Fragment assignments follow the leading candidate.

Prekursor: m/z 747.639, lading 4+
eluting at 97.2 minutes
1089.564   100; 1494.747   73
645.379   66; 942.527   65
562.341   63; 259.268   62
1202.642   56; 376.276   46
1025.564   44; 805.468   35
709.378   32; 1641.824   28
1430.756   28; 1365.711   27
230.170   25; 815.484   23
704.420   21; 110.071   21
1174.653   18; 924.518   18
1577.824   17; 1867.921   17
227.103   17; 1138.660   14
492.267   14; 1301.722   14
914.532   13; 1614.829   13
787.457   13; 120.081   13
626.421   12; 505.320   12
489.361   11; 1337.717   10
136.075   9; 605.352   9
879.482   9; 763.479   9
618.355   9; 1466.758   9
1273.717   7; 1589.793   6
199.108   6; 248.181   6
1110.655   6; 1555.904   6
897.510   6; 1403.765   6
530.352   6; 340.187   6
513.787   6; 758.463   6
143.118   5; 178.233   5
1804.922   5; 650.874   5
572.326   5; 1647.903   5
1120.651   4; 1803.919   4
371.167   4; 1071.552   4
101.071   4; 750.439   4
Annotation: 376.28: y1 +K[TMT6plex] | 505.32: y2 +E | 562.34: y3 +G | 709.38: y4 +M[Oxidation] | 879.48: y6 +GI | 492.27: b2 +[TMT6plex]-FD | 605.35: b3 +L | 704.42: b4 +V | 805.47: b5 +T | 942.53: b6 +H | 1089.56: b7 +M[Oxidation] | 1202.64: b8 +I | 1365.71: b9 +Y | 1494.75: b10 +E | 1641.82: b11 +F | 1867.92: b13 +PE | 645.38: y4-CH4SO | 758.46: y5-CH4SO | 815.48: y6-CH4SO | 787.46: b5-H2O | 924.52: b6-H2O | 1025.56: b7-CH4SO | 1071.55: b7-H2O | 1430.76: b10-CH4SO | 1577.82: b11-CH4SO | 1803.92: b13-CH4SO | 914.53: a6 | 1174.65: a8 | 1337.72: a9 | 1466.76: a10 | 199.11: internal PE-CO | 227.10: internal PE | 340.19: internal PEL | 101.07: imm(Q) | 110.07: imm(H) | 120.08: imm(F) | 136.08: imm(Y) | 230.17: whole tag | 1804.92: b13-CH4SO M+1
Suggested sequence: [TMT6plex]-FDLVTHM[Oxidation]IYEFPELQGIM[Oxidation]GEK[TMT6plex] (firm)
Monoisotopic mass: 2986.5226 Da | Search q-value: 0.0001 | Protein: Glycine--tRNA ligase beta subunit (glyS, P54381) | Residues: 395-415 | Order taken from the database: F1-D2, P12-E13, L14-Q15, G16-I17

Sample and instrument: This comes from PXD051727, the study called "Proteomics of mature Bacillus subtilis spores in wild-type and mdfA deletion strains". The sample material stems from Bacillus subtilis PY79. Sample details: strain: PY79; material: mature spores; extract: high pH reversed-phase peptide fraction; fraction: 5. Proteins were subjected to digestion with trypsin. The instrument was Orbitrap Fusion.